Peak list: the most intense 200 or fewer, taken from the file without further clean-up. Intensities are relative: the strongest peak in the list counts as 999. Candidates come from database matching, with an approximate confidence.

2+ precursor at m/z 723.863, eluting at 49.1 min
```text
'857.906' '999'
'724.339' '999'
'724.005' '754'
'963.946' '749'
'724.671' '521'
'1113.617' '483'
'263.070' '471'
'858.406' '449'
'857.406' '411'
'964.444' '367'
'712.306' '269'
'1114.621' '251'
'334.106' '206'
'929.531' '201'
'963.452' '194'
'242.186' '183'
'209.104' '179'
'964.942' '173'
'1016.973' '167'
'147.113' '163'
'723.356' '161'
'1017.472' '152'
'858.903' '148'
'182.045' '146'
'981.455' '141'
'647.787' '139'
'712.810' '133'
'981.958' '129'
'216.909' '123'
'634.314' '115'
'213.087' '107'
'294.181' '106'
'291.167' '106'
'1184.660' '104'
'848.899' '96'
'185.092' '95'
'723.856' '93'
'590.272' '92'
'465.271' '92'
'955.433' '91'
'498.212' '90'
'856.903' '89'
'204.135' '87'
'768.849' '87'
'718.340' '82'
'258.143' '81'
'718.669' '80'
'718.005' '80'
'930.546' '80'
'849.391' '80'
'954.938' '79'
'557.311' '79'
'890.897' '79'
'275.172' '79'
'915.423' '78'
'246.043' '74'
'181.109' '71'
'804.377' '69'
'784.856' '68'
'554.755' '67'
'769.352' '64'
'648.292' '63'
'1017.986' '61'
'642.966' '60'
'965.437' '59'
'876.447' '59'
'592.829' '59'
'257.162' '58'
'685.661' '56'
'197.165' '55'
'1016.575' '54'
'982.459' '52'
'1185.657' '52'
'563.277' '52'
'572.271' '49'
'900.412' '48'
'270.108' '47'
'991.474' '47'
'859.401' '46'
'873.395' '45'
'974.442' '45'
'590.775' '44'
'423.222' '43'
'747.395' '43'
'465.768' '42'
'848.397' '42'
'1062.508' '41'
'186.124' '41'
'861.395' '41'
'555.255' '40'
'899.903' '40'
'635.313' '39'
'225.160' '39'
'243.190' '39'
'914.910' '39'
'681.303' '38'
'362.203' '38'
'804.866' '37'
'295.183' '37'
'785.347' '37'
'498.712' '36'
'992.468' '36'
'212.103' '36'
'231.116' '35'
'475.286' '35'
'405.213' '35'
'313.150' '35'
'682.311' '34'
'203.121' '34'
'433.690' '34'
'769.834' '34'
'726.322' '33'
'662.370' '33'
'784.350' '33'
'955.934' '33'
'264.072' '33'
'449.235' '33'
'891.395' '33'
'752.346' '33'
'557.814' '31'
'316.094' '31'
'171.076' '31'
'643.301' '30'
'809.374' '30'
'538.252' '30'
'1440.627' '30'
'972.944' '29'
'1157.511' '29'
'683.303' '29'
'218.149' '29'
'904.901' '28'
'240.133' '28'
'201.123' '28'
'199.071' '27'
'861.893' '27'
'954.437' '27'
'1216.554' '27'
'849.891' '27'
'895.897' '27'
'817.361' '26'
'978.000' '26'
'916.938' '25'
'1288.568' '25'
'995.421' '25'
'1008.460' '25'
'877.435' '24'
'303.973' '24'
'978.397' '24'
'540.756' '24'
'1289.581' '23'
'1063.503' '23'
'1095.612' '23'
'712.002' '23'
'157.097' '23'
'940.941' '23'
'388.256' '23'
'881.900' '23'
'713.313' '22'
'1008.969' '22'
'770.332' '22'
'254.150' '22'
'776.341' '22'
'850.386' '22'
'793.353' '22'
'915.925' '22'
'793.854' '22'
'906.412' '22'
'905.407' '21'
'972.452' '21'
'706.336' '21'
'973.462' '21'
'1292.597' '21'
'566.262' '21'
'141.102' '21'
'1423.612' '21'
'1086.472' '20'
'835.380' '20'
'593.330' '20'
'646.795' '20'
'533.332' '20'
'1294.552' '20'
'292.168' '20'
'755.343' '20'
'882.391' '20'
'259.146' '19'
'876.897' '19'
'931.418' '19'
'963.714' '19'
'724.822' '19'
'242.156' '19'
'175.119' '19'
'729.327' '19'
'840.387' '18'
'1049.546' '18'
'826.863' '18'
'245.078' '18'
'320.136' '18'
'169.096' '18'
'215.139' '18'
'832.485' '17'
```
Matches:
- DM(ox)APSPGIETTLAK: very high, 99%
PTMs: oxidation on M2
Explained intensity: 16%
Backbone bonds with an ion: 9 of 13
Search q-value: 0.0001
From protein: Microtubule-associated protein 4 (MAP4, P36225)
Protein positions: 452-465
Observed mass: 1445.711 Da
Residues whose order the peaks leave open: D1-M2, G7-I8, T10-L12
Fragment annotation:
- 147.11: y1
- 199.07: b2-CH4SO
- 201.12: y2-NH3
- 218.15: y2
- 263.07: b2
- 264.07: b2 iso1
- 270.11: b3-CH4SO
- 316.09: b3-H2O
- 334.11: b3
- 465.27: y9(2+)
- 465.77: y9(2+) iso1
- 533.33: y5
- 557.31: y11(2+)
- 557.81: y11(2+) iso1
- 592.83: y12(2+)
- 593.33: y12(2+) iso1
- 662.37: y6
- 723.86: prec(2+)
- 785.35: b8
- 832.49: y8
- 929.53: y9
- 1016.58: y10
- 1095.61: y11-H2O
- 1113.62: y11
- 1114.62: y11 iso1
- 1184.66: y12
- 1185.66: y12 iso1
Likely interfering peptide: HAEQERDELADEIANSASGK (3+, m/z 724.01): y2 204.14, b2 209.10, y3 291.17, y4 362.20, y5 449.24, y6 563.28, y7 634.31, y8 747.40, y9 876.45, y10 991.47, b8 995.42, y11 1062.51, b12 1423.61

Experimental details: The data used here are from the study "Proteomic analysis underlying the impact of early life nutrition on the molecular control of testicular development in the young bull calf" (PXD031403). The biological source of the sample is Bos taurus. Testis tissue homogenized, digested with PreOmics iST kit; label-free DDA on Q Exactive HF-X with M-Class UPLC, C18 column, 85 min gradient. Sample details: material: testes parenchyma. Digestion protease: trypsin. For these spectra the fragmentation method was HCD.